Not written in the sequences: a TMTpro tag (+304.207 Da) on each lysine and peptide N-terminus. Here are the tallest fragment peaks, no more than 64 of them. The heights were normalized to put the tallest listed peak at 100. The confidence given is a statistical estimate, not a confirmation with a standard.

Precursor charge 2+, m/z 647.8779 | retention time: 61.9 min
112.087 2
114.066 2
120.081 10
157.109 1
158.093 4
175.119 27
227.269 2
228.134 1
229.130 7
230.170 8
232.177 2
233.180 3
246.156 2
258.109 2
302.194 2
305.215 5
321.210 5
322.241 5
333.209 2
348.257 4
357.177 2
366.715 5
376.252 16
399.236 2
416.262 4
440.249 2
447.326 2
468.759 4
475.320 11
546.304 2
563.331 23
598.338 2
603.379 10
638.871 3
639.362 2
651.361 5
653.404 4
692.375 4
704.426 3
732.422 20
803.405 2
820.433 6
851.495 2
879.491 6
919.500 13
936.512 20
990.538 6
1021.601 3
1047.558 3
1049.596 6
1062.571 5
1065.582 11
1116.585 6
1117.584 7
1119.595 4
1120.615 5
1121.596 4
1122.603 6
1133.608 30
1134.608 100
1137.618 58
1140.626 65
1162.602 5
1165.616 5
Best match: AVQEFGLAR
Confidence in the match: 0.99
Elemental formula: C52[13C]7H96N14[15N]2O16
Mass error: +3.6 ppm
Share of listed intensity explained: 38%
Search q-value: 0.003
Protein's organism: Homo sapiens
Observed mass: 1293.741 Da
Marked peaks: imm(R-NH3) at 112.09, imm(F) at 120.08, y1-H2O at 157.11, y1-NH3 at 158.09, y1 at 175.12, y2-NH3 at 229.13, y2 at 246.16, cleaved tag at 305.22, a1 at 348.26, int. VQE at 357.18, b1 at 376.25, y4-NH3 at 399.24, y4 at 416.26, a2 at 447.33, b2 at 475.32, y5-NH3 at 546.30, y5 at 563.33, b3 at 603.38, p-H2O++ at 638.87, p-NH3++ at 639.36, y6 at 692.38, a4 at 704.43, b4 at 732.42, y7-NH3 at 803.41, y7 at 820.43, a5 at 851.50, b5 at 879.49, y8 at 919.50, b6 at 936.51, a7 at 1021.60, b7 at 1049.60

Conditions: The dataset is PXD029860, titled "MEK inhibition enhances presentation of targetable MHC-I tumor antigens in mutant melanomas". Source species: Homo sapiens. The study asks how MEK inhibition changes the repertoire of MHC-I-presented peptides in NRAS or BRAF mutant melanoma cell lines. Quantitative immunopeptidomics, with ubiquitination and protein expression profiling, compared MEK inhibitor-treated cells with controls to find upregulated tumor antigens that can then be targeted with pMHC-specific T cell engagers and antibody drug conjugates. Sample conditions: strain: SK-MEL-5; material: melanoma cells. The sample was digested using trypsin. Spectra were acquired by HCD fragmentation; the instrument was Orbitrap Exploris 480.